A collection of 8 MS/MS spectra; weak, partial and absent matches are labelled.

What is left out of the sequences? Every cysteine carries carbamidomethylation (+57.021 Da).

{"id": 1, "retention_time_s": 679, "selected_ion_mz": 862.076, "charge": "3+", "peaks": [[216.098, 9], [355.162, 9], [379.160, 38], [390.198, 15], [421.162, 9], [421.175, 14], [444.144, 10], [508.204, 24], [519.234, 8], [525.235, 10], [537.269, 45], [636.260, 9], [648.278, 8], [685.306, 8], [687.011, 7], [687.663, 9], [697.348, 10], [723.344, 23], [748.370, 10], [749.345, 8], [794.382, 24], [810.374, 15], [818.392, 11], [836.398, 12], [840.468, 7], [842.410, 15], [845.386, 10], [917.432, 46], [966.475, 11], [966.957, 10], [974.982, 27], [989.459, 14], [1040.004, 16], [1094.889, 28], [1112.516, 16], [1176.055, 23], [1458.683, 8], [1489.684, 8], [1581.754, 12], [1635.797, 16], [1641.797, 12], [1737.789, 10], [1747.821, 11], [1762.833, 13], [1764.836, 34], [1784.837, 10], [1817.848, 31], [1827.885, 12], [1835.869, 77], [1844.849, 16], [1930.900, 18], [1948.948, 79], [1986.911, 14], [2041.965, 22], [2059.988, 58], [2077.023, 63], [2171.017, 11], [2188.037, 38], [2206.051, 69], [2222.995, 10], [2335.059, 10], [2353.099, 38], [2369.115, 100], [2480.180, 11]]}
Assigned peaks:
y3 +NEK: 390.198
y4 +F: 537.269
y5 +W: 723.344
y6 +A: 794.382
y11²⁺: 697.348
y13 +QN: 1635.797
y13²⁺: 818.392
y14 +E: 1764.836
y15 +A: 1835.869
y16 +L: 1948.948
y16²⁺: 974.982
y17 +Q: 2077.023
y18 +E: 2206.051
y19 +Y: 2369.115
b2 +SQ: 216.098
b3 +Y: 379.160
b4 +E: 508.204
b5 +Q: 636.260
b6 +L: 749.345
y14-NH3: 1747.821
y15-H2O: 1817.848
y16-NH3²⁺: 966.475
y17-NH3: 2059.988
y18-H2O: 2188.037
y19-H2O²⁺: 1176.055
y20-NH3: 2480.180
b12-NH3: 1458.683
b16-NH3: 1844.849
int QYE: 421.175
int AWFN: 519.234
Rank 1: SQYEQLAEQNRKDAEAWFNEK (almost certain)
Calculated mass: 2583.1990 Da; Matched intensity: 66%; Protein's organism: Homo sapiens; Residues whose order the peaks leave open: S1-Q2, Q9-N10, R11-E15, N19-K21

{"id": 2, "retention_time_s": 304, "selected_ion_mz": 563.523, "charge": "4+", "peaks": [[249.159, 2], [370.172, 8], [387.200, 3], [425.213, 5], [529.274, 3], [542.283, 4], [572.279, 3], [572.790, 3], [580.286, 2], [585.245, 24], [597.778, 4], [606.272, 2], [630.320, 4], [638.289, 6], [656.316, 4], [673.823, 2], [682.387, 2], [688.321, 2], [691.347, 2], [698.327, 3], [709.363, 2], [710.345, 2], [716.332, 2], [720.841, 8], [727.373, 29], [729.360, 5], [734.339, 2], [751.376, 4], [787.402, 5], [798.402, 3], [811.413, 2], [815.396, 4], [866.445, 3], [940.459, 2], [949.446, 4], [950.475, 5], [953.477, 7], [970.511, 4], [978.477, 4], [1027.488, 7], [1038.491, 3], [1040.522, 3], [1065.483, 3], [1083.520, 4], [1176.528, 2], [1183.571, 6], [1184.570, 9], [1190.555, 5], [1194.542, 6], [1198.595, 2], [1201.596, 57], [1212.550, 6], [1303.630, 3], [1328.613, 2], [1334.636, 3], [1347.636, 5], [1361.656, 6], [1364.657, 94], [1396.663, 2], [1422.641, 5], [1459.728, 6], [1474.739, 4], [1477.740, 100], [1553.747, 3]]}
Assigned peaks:
y3 +SYR: 425.213
y4 +C: 585.245
y5 +I: 698.327
y6 +L: 811.413
y7 +E: 940.459
y15²⁺: 953.477
b10: 1212.550
b11²⁺ +V: 656.316
b12²⁺ +E: 720.841
b13 +L: 1553.747
b10-H2O: 1194.542
b10-H2O²⁺: 597.778
b12-H2O: 1422.641
Rank 1: EESKEKSEHQVELICSYR (highly likely)
Calculated mass: 2250.0587 Da; Matched intensity: 15%; Protein's organism: Saccharomyces cerevisiae; Residues whose order the peaks leave open: E1-S3, K4-Q10, S16-R18

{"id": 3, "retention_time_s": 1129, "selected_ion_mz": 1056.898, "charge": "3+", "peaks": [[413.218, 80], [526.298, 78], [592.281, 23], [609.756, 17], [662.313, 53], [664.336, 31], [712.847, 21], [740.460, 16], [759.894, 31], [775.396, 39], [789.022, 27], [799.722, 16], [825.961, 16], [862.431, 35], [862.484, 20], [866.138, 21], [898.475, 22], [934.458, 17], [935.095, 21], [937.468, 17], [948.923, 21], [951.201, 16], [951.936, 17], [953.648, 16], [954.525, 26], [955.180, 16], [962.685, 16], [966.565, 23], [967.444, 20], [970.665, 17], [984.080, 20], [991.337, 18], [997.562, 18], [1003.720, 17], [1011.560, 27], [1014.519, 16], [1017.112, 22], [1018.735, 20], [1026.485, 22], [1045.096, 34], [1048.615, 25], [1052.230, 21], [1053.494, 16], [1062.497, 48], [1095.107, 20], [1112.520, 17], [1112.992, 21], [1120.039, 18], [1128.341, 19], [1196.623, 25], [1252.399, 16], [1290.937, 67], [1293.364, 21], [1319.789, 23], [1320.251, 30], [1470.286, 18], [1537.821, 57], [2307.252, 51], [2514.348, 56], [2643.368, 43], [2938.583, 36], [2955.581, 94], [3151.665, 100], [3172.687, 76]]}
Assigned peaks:
y6: 662.313
y7 +L: 775.396
y8 +S: 862.431
y10 +EA: 1062.497
y14²⁺: 759.894
y23: 2514.348
y24 +E: 2643.368
y27 +QAL: 2955.581
b4: 413.218
b5 +L: 526.298
b14: 1537.821
b18²⁺: 997.562
b21 +LEA: 2307.252
y27-NH3: 2938.583
b19-H2O²⁺: 1045.096
Rank 1: NVQALEIELQSQLALKQSLEASLAETEGR (highly likely)
Calculated mass: 3167.6674 Da; Matched intensity: 39%; Protein's organism: Homo sapiens; Residues whose order the peaks leave open: N1-V2, Q3-A4, I7-A14, K16-S18, E20-A21, A24-R29

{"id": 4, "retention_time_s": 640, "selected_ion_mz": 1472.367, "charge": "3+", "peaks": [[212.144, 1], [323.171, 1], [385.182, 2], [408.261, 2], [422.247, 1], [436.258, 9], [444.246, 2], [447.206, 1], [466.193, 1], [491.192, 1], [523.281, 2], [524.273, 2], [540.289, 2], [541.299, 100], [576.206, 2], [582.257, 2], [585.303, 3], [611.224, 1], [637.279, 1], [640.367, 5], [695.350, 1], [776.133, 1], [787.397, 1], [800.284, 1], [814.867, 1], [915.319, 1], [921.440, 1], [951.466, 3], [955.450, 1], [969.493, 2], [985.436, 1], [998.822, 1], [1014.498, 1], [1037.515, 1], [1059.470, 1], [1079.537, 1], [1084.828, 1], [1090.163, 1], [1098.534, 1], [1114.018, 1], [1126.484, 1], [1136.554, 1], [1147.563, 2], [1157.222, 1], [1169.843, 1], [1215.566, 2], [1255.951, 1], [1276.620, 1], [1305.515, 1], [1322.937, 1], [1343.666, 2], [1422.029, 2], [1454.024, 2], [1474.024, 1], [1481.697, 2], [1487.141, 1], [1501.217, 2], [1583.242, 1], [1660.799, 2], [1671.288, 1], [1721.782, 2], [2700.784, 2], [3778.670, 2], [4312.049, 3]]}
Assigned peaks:
y4: 444.246
y5 +P: 541.299
y6 +V: 640.367
y9 +DMQ: 1014.498
y11 +SN: 1215.566
y17²⁺: 955.450
y20²⁺ +QQQ: 1147.563
b7: 585.303
b10 +QQQ: 969.493
b14: 1481.697
y5-H2O: 523.281
y5-NH3: 524.273
b8-H2O: 695.350
b10-H2O: 951.466
b11-H2O: 1079.537
int PPQ: 323.171
int QQQ: 385.182
int PPQI: 436.258
Rank 1: AATAAAQQQQQQQQQQQQQQQQHQTQSISNDMQVPPQIS (highly likely)
Calculated mass: 4414.0705 Da; Matched intensity: 68%; Protein's organism: Saccharomyces cerevisiae; Residues whose order the peaks leave open: A1-Q7, H23-I28, S29-N30, D31-Q33, P36-S39

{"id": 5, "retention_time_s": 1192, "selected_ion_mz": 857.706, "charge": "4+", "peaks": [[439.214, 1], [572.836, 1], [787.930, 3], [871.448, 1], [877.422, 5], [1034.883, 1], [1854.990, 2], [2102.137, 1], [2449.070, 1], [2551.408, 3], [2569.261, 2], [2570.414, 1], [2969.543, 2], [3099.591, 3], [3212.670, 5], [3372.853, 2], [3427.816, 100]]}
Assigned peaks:
y9: 877.422
y9²⁺: 439.214
y17²⁺: 871.448
y18 +L: 1854.990
y29: 3099.591
y30 +I: 3212.670
b23: 2551.408
p: 3427.816
Rank 1: SKIETELTKISDDILSVLDSHLIPSATTGESK (about even)

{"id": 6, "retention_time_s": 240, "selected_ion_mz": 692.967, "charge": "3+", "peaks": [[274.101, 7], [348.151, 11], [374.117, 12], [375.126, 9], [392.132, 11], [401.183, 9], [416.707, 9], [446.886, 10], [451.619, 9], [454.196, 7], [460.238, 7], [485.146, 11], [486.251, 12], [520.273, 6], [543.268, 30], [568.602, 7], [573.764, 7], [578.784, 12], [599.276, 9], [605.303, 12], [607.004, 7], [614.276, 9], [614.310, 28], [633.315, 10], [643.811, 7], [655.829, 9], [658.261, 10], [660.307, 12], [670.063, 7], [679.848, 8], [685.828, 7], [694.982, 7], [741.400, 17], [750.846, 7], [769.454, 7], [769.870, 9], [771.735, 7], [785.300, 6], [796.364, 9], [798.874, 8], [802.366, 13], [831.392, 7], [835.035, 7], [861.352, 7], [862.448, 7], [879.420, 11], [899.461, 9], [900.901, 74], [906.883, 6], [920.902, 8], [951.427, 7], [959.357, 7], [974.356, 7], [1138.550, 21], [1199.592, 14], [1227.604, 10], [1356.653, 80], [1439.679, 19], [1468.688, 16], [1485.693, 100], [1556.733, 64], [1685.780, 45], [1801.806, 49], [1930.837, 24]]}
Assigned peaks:
y3 +DEE: 392.132
b7: 741.400
b9 +AS: 899.461
b11²⁺ +GE: 543.268
b12²⁺ +A: 578.784
b13 +A: 1227.604
b13²⁺: 614.310
b14 +E: 1356.653
b15 +E: 1485.693
b16 +A: 1556.733
b17 +E: 1685.780
b18²⁺ +D: 900.901
y3-H2O: 374.117
y9-H2O: 974.356
b12-H2O: 1138.550
b13-H2O²⁺: 605.303
b15-NH3: 1468.688
b16-H2O²⁺: 769.870
int SGE: 274.101
Rank 1: NAARKAEASGEAAEEAEDEE (almost certain)
Calculated mass: 2075.8879 Da; Matched intensity: 56%; Protein's organism: Saccharomyces cerevisiae; Residues whose order the peaks leave open: N1-E7, A8-S9, G10-E11

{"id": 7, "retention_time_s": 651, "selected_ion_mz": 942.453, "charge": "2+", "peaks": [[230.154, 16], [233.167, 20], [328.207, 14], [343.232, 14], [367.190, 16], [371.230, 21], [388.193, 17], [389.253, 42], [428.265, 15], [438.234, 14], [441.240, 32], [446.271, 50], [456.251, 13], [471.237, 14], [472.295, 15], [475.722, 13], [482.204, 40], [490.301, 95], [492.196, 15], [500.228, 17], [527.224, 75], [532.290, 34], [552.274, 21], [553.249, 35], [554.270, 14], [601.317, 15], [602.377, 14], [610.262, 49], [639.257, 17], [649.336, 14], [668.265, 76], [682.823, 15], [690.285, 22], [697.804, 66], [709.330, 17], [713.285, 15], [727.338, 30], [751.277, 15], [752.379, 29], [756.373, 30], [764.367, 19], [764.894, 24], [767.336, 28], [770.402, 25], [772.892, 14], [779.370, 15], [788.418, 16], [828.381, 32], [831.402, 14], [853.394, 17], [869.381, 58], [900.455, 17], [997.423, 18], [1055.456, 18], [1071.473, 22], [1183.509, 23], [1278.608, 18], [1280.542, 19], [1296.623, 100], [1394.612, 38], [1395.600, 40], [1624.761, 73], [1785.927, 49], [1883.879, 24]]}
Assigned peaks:
y5: 668.265
y6 +V: 767.336
y8 +ET: 997.423
y9 +W: 1183.509
y11 +PN: 1394.612
y11²⁺: 697.804
b3 +FLK: 389.253
b4 +T: 490.301
b14²⁺: 869.381
y4-H3PO4: 456.251
y7-H3PO4: 770.402
y10-NH3: 1280.542
y11-H3PO4: 1296.623
b4-H2O: 472.295
a2: 233.167
int LKT: 343.232
int PNWE: 527.224
int PNWETV: 727.338
Rank 1: FLKTPNWETVNET(ph)PK (highly likely)
Calculated mass: 1882.8866 Da; Matched intensity: 42%; Protein's organism: Saccharomyces cerevisiae; Residues whose order the peaks leave open: F1-K3, P5-N6, E8-T9, N11-P14

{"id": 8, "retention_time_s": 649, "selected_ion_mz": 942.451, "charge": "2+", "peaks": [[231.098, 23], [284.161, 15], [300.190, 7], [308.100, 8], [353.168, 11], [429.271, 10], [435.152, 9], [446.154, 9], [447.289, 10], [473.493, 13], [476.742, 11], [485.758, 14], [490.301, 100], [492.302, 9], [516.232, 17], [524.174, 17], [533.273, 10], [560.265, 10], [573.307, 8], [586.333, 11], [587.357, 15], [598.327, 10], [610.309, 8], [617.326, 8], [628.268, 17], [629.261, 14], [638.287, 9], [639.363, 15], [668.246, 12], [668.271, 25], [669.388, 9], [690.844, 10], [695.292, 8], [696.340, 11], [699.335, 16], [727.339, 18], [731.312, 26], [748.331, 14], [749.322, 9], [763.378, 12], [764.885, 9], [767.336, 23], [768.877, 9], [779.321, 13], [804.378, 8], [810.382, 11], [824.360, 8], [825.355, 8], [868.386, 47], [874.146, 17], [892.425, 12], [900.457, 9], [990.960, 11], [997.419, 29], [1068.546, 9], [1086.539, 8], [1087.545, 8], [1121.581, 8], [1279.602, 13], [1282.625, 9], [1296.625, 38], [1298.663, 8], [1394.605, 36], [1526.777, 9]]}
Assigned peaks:
y5: 668.271
y6 +V: 767.336
y7 +T: 868.386
y8 +E: 997.419
y11 +PNW: 1394.605
y12²⁺ +T: 748.331
b4: 490.301
b5 +P: 587.357
y6-H2O: 749.322
y11-H3PO4: 1296.625
y12-H3PO4²⁺: 699.335
int VNET(ph): 524.174
int PNWETV: 727.339
Rank 1: FLKTPNWETVNET(ph)PK (highly likely)
Calculated mass: 1882.8866 Da; Matched intensity: 41%; Protein's organism: Saccharomyces cerevisiae; Residues whose order the peaks leave open: F1-K3, N6-W7, N11-K15

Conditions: The sample derives from Saccharomyces cerevisiae. Anti-HA immunoprecipitation of Whi7-HA, SP3 cleanup, trypsin digestion, TiO2 phosphopeptide enrichment, Evosep One LC, timsTOF Flex ddaPASEF positive mode. Protease for the digest: trypsin.